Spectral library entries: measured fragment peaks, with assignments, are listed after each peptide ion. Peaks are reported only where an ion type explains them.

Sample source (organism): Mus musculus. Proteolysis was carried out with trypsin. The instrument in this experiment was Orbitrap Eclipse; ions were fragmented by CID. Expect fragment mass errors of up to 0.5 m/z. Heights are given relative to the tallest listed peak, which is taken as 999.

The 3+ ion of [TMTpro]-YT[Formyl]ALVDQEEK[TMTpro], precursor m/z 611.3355
MZ=419.30|INT=82(y4^2+) MZ=440.83|INT=401(b5^2+) MZ=451.26|INT=999(y1) MZ=452.35|INT=88(y1 isotope) MZ=468.38|INT=120(b1) MZ=476.86|INT=247(y5^2+)
MZ=498.32|INT=162(b6^2+) MZ=562.51|INT=115(b7^2+) MZ=580.37|INT=866(y2) MZ=581.57|INT=116(y2 isotope) MZ=582.87|INT=40(y7^2+) MZ=597.52|INT=82(b2)
MZ=626.97|INT=857(b8^2+) MZ=668.34|INT=98(b3) MZ=691.43|INT=886(b9^2+) MZ=709.32|INT=186(y3) MZ=781.42|INT=324(b4) MZ=782.40|INT=116(b4 isotope)
MZ=880.74|INT=696(b5) MZ=952.64|INT=57(y5) MZ=995.59|INT=192(b6) MZ=996.59|INT=40(b6 isotope) MZ=1123.59|INT=50(b7)
Estimated confidence: fairly confident, 90%

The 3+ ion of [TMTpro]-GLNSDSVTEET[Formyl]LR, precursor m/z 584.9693
MZ=288.19|INT=36(y2) MZ=388.79|INT=200(y6^2+) MZ=417.24|INT=76(y3) MZ=439.91|INT=293(b6^2+) MZ=475.39|INT=46(b2) MZ=480.43|INT=999(b7-H2O^2+)
MZ=489.14|INT=206(b7^2+) MZ=540.06|INT=508(b8^2+) MZ=546.11|INT=300(y4) MZ=547.15|INT=108(y4 isotope) MZ=579.09|INT=104(precursor-H2O^3+) MZ=669.02|INT=143(b10^2+)
MZ=675.25|INT=197(y5) MZ=776.29|INT=572(y6) MZ=875.51|INT=46(y7) MZ=977.47|INT=77(b7)
Estimated confidence: fairly confident, 90%